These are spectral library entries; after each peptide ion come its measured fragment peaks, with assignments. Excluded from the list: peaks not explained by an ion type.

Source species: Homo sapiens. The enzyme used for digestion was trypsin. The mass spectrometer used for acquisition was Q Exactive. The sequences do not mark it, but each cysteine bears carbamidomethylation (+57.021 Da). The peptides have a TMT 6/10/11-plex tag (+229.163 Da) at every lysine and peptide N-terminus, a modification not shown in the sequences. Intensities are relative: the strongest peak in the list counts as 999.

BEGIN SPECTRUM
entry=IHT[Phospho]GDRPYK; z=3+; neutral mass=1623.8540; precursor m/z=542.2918
mz;Intensity;Ion
110.071;412;imm(H)
112.087;60;imm(R-17)
230.170;999;cleaved tag
310.689;35;b4-98(2+)
315.259;161;a1
318.698;39;y3(2+)
343.253;177;b1
368.202;41;b5-98(2+)
376.275;324;y1
388.237;36;y4-17(2+)
396.749;102;y4(2+)
446.253;42;b6-98(2+)
452.317;37;a2
480.313;61;b2
509.631;102;parent-98(3+)
509.966;150;parent-98(3+) isotope
539.338;199;y2
563.347;48;b3-98
592.820;82;y8-98(2+)
593.322;106;y8-98(2+) isotope
636.391;320;y3
735.399;63;b5-98
END SPECTRUM
Probability correct: 0.99